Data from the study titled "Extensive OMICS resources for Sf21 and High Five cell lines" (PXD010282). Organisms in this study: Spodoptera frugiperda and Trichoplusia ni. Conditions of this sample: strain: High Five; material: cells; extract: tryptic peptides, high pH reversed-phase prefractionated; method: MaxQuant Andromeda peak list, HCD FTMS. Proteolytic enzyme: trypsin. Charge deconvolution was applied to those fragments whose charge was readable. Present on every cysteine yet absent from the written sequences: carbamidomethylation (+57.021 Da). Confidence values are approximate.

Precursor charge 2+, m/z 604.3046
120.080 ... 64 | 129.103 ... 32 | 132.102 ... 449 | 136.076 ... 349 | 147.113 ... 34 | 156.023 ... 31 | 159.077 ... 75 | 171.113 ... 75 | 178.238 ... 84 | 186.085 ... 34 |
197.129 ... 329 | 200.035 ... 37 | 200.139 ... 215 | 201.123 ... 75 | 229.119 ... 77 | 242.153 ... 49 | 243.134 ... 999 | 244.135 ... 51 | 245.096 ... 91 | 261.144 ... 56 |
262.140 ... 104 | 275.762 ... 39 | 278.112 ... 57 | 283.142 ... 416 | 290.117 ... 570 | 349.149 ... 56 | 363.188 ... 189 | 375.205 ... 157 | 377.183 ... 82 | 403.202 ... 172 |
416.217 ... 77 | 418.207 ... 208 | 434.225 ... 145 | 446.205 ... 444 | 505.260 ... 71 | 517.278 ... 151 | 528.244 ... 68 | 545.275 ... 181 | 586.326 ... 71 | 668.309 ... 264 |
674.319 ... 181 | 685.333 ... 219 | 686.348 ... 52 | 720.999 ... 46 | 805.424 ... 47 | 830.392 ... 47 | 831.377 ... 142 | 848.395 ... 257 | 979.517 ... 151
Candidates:
- TGMLPANYVEL: very high
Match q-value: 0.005; Neutral mass: 1206.595 Da; Order not shown by the fragments: T1-G2, P5-N7
Fragment ions:
* 132.102 = y(1)
* 136.076 = Imm-Y
* 159.077 = b(2)
* 201.123 = internal VE-CO
* 229.119 = internal VE
* 243.134 = y(2)-H2O
* 261.144 = y(2)
* 278.112 = internal NY
* 283.142 = internal PAN
* 290.117 = b(3)
* 349.149 = internal ANY
* 375.205 = a(4)
* 377.183 = internal NYV
* 403.202 = b(4)
* 446.205 = internal PANY
* 545.275 = internal PANYV
* 668.309 = b(7)-NH3
* 674.319 = internal PANYVE
* 685.333 = b(7)
* 830.392 = b(8)-H2O
* 831.377 = b(8)-NH3
* 848.395 = b(8)